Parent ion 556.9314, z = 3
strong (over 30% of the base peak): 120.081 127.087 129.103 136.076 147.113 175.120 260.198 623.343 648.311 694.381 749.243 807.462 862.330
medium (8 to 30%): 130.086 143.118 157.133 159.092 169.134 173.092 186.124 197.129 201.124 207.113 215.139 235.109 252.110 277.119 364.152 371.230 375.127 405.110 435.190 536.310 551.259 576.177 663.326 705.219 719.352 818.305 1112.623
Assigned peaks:
y1	147.11
y2	260.20
y4	536.31
y5	623.34
y6	694.38
y7	807.46
b2	252.11
b3	405.11
b6	749.24
b6++	375.13
b7	862.33
y1-H2O	129.10
y1-NH3	130.09
y3-H2O	371.23
precursor-NH3+++	551.26
int SF-CO	207.11
int SF	235.11
int FE	277.12
int SFE	364.15
int ASFE	435.19
imm(F)	120.08
Sequence: NHETNELLASFELK with an aluminium ion in place of three protons (+23.958 Da); the site is not settled [strong, 90%]

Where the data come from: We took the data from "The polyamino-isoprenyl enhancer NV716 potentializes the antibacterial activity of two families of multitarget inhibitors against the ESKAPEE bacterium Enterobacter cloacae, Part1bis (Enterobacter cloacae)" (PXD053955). Sample from Enterobacter cloacae. The sample: strain: ATCC 23355; material: cell lysate; extract: streptavidin enrichment of click-labelled proteins. The protease here was trypsin. Instrument used: Q Exactive Plus. Fragments with a clear isotope pattern were recalculated as singly charged ions.